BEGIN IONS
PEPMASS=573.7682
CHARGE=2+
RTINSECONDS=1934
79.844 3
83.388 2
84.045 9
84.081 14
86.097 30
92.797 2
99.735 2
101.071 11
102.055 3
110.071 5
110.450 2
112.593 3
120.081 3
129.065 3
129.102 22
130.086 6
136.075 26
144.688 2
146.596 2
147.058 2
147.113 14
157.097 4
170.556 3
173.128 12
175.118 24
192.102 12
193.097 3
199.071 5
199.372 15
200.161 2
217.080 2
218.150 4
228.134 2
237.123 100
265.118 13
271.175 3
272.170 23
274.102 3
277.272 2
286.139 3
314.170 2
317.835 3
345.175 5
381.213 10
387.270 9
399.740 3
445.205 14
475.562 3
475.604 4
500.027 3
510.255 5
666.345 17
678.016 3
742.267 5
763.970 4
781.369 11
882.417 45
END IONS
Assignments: 237.123 = a2, 882.417 = y8, 136.075 = imm Y, 129.102 = y1-H2O, 666.345 = y6, 147.113 = y1, 84.081 = imm K-NH3, 265.118 = b2, 781.369 = y7, 381.213 = y3, 84.045 = imm E-H2O, 130.086 = y1-NH3, 199.071 = internal TD-H2O, 510.255 = y4, 218.150 = y2, 157.097 = internal GV, 286.139 = internal GVE, 274.102 = internal TDG, 102.055 = imm E, 217.080 = internal TD
Proposed sequence: TYTDGVEYAK [near certain]
Error: -1.9 ppm | Share of listed intensity explained: 58% | Observed mass: 1145.522 Da | Order not shown by the fragments: T1-Y2, G5-V6

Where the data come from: Sample species: Schistosoma mansoni. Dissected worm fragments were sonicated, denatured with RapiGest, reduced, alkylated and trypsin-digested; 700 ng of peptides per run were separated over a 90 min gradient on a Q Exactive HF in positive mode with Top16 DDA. Experimental condition: material: esophageal fragment of adult worm; time: adult, 45 days after mouse infection. Digestion: trypsin. MS used: Q Exactive HF.